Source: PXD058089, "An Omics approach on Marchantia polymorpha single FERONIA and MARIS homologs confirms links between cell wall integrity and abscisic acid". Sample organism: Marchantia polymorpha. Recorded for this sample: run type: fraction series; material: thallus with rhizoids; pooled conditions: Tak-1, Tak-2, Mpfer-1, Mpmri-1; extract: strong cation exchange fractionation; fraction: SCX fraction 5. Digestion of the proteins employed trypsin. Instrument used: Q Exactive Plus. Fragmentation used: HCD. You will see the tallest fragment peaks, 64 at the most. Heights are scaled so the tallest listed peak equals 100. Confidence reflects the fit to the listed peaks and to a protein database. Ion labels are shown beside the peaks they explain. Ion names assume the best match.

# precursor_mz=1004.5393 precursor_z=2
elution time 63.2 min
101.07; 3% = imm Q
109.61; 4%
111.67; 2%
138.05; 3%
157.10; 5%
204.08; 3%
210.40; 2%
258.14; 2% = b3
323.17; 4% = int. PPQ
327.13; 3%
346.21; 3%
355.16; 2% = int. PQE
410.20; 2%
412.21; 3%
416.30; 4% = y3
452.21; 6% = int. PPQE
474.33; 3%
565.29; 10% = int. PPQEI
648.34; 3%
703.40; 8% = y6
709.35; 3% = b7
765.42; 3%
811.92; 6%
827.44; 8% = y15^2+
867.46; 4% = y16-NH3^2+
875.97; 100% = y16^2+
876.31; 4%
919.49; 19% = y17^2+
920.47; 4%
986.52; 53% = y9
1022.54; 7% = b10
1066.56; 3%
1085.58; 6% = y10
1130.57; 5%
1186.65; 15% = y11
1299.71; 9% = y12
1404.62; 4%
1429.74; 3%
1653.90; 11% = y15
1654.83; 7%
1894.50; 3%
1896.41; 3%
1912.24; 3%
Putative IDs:
1. VASPPQEITVPGEGTELRK (99%)
Modifications: none | Molecular formula: C87H146N24O30 | Precursor error: +0.2 ppm | Intensity explained: 76% | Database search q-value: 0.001 | Taxon: Marchantia polymorpha | Neutral mass: 2007.064 Da